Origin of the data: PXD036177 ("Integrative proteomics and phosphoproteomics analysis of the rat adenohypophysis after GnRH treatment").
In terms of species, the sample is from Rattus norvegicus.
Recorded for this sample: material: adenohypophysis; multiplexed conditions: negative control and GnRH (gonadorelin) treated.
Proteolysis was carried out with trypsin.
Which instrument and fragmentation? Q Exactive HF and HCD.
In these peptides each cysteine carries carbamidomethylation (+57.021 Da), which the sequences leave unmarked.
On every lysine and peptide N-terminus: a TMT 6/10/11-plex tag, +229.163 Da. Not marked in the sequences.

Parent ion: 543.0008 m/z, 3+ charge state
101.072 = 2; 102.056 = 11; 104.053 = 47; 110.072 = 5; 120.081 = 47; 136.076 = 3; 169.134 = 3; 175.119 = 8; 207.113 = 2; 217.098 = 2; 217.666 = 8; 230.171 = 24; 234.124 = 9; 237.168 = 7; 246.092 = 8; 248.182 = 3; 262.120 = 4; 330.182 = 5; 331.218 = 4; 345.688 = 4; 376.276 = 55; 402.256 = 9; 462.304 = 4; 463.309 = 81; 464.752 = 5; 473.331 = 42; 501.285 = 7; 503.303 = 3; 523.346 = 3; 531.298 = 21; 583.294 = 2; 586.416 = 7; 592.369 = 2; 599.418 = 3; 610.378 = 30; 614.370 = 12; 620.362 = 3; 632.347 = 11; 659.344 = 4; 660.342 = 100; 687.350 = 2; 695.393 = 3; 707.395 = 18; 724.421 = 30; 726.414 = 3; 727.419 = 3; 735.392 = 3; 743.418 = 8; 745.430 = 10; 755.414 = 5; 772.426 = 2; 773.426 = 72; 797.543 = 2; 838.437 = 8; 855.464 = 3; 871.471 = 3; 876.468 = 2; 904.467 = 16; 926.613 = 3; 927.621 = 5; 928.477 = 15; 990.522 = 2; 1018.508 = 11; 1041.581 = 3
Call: AEALEQGILPK - 99%
Bond coverage: 7 of 10
From protein: Cyclin-dependent kinase 7 (Cdk7, F1LQC8)
Position in protein: 333-343
Taxon: Rattus norvegicus
Ions assigned: 101.072: imm. Q, 102.056: imm. E, 230.171: intact tag, 237.168: y2(2+), 376.276: y1, 402.256: a2, 473.331: y2, 501.285: b3, 586.416: y3, 614.370: b4, 743.418: b5, 871.471: b6, 1041.581: b8